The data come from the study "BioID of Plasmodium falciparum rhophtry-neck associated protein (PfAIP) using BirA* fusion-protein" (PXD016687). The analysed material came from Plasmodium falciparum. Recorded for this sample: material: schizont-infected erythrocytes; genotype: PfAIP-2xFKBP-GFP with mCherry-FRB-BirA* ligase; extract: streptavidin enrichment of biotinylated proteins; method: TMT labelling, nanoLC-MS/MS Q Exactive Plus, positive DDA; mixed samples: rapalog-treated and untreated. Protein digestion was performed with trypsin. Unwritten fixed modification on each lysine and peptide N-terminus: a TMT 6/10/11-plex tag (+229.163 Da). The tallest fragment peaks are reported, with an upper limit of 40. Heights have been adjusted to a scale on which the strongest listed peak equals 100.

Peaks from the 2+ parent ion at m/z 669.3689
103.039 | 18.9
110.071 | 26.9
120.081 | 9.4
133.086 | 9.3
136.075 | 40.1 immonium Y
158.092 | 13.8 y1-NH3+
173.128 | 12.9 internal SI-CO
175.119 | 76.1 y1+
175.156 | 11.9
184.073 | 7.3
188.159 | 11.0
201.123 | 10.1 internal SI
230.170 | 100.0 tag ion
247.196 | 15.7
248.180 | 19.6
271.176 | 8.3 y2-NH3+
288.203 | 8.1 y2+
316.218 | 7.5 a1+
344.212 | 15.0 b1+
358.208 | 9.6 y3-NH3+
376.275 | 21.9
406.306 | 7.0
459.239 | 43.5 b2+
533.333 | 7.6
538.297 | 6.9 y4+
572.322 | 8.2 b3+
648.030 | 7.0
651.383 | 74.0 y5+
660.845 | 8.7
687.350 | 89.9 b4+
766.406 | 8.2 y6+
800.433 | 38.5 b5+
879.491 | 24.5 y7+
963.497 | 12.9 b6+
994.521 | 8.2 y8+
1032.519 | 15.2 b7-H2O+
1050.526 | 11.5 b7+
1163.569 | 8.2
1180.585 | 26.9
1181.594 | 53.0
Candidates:
#1 NDIDIYSIR, confident
Mods: only the fixed ones; Elemental formula: C56[13C]4H97N14[15N]O19; Calculated mass: 1336.7190 Da; Share of listed intensity explained: 70%; Backbone bonds with an ion: 8 of 8; Taxon: Plasmodium falciparum; Precursor neutral mass: 1336.723 Da; Order not fixed by the main ion series: none